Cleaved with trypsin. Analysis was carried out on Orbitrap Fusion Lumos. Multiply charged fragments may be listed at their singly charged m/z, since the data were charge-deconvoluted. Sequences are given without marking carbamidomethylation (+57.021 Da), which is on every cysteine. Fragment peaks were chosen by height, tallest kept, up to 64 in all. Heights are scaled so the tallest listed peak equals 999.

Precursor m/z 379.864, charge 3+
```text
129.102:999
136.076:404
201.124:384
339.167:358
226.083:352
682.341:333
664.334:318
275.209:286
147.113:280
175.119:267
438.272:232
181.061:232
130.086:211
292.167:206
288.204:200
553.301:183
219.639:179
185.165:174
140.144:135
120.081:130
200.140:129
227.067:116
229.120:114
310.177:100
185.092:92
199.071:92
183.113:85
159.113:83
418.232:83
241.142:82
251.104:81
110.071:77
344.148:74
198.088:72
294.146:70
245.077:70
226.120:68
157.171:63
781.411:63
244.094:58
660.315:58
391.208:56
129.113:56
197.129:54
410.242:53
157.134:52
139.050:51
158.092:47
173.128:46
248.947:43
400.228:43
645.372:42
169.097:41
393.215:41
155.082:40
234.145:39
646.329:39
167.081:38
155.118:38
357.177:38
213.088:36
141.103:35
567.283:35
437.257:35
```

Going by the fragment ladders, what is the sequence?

The precursor at m/z 379.864, charge 3+, has a neutral mass of 1136.570 Da.

Starting from water plus a proton (19.018), the y series reads from the C-terminus:
y1 147.113: +128.095 = K
y2 275.209: +128.096 = K
y3 438.272: +163.063 = Y
y4 553.301: +115.029 = D
y5 682.341: +129.040 = E
y6 781.411: +99.070 = V
Intact peptide (MH+) less the final y ion: 356.17 = a gap (residues unknown)

b fragments, read from the N-terminus, starting with one proton (1.007):
b2 244.094: +243.087 = a gap that could be D + Q, or E + N, or G + W
b3 357.177: +113.083 = L/I

Result: <gap 243.087>LVEDYKK, incomplete where a mass is shown. L = Leu or Ile.

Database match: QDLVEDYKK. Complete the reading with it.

QD accounts for the 243.087 gap (calc. 243.086).
Its calculated mass is 1136.571 Da, and the precursor gives 1136.570.

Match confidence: confident
Ion assignments:
129.102: y1-18
130.086: y1-17
136.076: imm Y
147.113: y1
201.124: int DL-28
219.639: y3^2
226.083: b2-18
227.067: b2-17
229.120: int DL
244.094: b2
245.077: int ED
275.209: y2
292.167: int YK
339.167: b3-18
344.148: int VED
357.177: b3
391.208: y6^2
438.272: y3
553.301: y4
567.283: b5-18
664.334: y5-18
682.341: y5
781.411: y6